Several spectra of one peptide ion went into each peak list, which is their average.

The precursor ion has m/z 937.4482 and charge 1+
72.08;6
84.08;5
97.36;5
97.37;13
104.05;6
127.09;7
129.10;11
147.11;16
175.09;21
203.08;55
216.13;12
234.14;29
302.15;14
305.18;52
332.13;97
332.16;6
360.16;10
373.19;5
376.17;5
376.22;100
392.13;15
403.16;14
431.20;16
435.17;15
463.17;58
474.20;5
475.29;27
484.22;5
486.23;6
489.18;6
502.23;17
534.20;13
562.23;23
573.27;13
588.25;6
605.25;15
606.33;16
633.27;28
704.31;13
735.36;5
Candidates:
  AMEMVAASK [99%]
PTMs: none
Calculated mass: 936.4409 Da
Matched intensity: 82%
Cleavages seen: 7 of 8
From protein: ATP synthase gamma chain (atpG, P0ABA6)
Organism: Escherichia coli
What each peak is: 376.22 y4+, 332.13 b3+, 463.17 b4+, 203.08 b2+, 305.18 y3+, 234.14 y2+, 633.27 b6+, 475.29 y5+, 562.23 b5+, 175.09 a2+, 606.33 y6+, 431.20 internal EMVA, 147.11 y1+, 392.13 internal MEM, 435.17 a4+, 302.15 internal MVA, 704.31 b7+, 216.13 y2-H2O+, 129.10 y1-H2O+, 360.16 internal EMV, 72.08 imm. V, 104.05 imm. M, 84.08 imm. K-NH3, 373.19 internal MVAA

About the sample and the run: The sample originates from Escherichia coli. Fragmentation used: HCD.